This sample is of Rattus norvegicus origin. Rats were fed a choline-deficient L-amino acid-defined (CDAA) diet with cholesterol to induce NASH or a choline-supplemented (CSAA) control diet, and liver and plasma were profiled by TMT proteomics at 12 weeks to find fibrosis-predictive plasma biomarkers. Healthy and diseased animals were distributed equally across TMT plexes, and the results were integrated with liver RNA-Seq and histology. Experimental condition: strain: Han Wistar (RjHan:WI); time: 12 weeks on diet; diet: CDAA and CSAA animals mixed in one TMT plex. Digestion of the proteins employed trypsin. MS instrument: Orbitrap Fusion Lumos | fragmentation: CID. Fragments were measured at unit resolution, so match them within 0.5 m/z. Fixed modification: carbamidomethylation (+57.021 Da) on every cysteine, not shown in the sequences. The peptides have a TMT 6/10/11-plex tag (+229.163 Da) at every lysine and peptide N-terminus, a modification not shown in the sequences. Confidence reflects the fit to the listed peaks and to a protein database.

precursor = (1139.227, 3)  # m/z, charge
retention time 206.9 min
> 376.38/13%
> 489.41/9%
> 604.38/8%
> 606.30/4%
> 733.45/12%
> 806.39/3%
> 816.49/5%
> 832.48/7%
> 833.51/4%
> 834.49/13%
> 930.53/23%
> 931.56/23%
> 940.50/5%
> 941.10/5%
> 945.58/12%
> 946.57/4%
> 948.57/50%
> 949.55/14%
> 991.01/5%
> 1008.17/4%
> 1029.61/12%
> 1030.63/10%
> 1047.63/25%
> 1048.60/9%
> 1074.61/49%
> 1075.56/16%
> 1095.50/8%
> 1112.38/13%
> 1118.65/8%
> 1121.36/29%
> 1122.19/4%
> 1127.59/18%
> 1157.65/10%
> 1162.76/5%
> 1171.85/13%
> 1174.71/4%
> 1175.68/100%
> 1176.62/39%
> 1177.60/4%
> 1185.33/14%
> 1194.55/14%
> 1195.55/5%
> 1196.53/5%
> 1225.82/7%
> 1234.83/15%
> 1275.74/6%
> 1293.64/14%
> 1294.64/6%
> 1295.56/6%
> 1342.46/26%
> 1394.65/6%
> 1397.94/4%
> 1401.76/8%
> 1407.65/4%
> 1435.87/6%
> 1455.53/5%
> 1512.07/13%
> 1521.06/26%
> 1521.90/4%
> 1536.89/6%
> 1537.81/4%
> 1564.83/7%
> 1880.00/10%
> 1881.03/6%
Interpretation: SIEASDLETPEYTDVTCEVVNTEDLK, 99%
Mods: only the fixed ones | Explained intensity: 79% | Observed mass: 3414.659 Da | Peptide ends: one end was not made by the enzyme | Order not fixed by the main ion series: S1-D6, P10-E11, T13-V15, E18-V19
Explained peaks: 376.38 = y1, 489.41 = y2, 604.38 = y3, 733.45 = y4, 816.49 = y5-H2O, 832.48 = b6, 834.49 = y5, 930.53 = y6-H2O, 931.56 = y6-NH3 or b15-H2O(2+), 940.50 = b15(2+), 945.58 = b7, 946.57 = b7 isotope, 948.57 = y6, 949.55 = y6 isotope, 991.01 = b16(2+), 1008.17 = y15(2+), 1029.61 = y7-H2O, 1047.63 = y7, 1048.60 = y7 isotope, 1074.61 = b8, 1075.56 = b8 isotope, 1121.36 = y17(2+), 1157.65 = b9-H2O, 1162.76 = y18-H2O(2+), 1171.85 = y18(2+), 1175.68 = b9, 1176.62 = b9 isotope, 1185.33 = b19(2+), 1225.82 = b20-H2O(2+), 1234.83 = b20(2+), 1275.74 = y9, 1342.46 = b22(2+), 1401.76 = b11, 1435.87 = y10, 1521.06 = b25(2+), 1536.89 = y11, 1537.81 = y11 isotope, 1564.83 = b12, 1880.00 = b15, 1881.03 = b15 isotope